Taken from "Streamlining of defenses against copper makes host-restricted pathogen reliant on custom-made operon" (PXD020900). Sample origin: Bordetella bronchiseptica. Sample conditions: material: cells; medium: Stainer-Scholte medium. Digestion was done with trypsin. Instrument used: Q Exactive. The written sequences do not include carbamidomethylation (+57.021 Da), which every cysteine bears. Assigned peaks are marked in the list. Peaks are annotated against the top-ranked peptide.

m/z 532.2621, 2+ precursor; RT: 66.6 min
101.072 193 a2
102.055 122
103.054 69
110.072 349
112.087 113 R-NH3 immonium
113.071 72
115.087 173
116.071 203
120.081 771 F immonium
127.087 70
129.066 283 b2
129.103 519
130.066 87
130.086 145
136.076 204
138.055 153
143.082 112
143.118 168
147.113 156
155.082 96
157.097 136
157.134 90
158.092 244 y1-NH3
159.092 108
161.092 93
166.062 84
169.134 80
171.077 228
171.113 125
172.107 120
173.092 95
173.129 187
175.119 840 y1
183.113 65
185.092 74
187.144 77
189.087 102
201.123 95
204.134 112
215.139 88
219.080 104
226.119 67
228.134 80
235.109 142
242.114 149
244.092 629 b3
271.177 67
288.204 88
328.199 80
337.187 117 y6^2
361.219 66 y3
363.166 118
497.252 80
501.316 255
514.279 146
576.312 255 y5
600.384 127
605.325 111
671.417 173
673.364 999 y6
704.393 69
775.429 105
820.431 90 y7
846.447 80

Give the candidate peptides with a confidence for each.
- AGDFPSQSVR, probability 0.99

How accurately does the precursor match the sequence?
Since the calculated m/z is 532.2620, the error works out to +0.2 ppm.

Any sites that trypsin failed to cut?
No, none.

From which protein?
Tripartite tricarboxylate transporter family receptor (L490_0974, A0ABR4RC92), residues 25 to 34.

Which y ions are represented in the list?
y1, y3, y5, y6 and y7.